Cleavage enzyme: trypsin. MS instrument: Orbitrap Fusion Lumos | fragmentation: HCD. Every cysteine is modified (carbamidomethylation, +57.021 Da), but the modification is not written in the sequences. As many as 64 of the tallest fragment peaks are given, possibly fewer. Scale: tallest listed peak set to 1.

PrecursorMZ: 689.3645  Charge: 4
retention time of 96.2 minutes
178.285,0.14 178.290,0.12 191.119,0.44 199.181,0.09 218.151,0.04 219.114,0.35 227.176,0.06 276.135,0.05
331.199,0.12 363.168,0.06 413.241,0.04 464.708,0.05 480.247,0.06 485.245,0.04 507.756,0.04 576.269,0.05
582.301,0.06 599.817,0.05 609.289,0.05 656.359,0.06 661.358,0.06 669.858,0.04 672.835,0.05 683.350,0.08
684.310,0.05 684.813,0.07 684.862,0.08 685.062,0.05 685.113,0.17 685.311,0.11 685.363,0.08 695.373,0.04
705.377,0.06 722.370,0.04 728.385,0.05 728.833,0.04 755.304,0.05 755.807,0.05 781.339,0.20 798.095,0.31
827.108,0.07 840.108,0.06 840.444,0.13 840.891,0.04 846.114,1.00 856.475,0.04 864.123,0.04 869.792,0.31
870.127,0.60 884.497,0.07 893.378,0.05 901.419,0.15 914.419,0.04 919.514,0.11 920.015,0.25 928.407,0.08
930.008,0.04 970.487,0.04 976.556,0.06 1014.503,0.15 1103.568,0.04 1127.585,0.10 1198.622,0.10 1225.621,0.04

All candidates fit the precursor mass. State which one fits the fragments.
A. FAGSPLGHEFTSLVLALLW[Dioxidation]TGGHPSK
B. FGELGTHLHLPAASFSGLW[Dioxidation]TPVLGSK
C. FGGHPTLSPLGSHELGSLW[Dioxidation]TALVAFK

A; FAGSPLGHEFTSLVLALLW[Dioxidation]TGGHPSK. How many b and y ions does each candidate match? 21 for A, 2 for B and 2 for C.

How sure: highly likely
Marked peaks:
m/z 331.20: y(3)
m/z 582.30: y(6)
m/z 683.35: y(7)
m/z 901.42: y(8)
m/z 1014.50: y(9)
m/z 507.76: y(9)++
m/z 1127.59: y(10)
m/z 1198.62: y(11)
m/z 599.82: y(11)++
m/z 656.36: y(12)++
m/z 856.48: y(16)++
m/z 930.01: y(17)++
m/z 798.10: y(22)+++
m/z 827.11: y(23)+++
m/z 846.11: y(24)+++
m/z 869.79: y(25)+++
m/z 219.11: b(2)
m/z 276.14: b(3)
m/z 363.17: b(4)
m/z 672.84: b(13)++
m/z 722.37: b(14)++
m/z 191.12: a(2)
m/z 684.86: precursor-H2O++++
m/z 685.11: precursor-NH3++++
m/z 199.18: int(LL-CO)
m/z 227.18: int(LL)
m/z 685.36: precursor-NH3++++ isotope
m/z 870.13: y(25)+++ isotope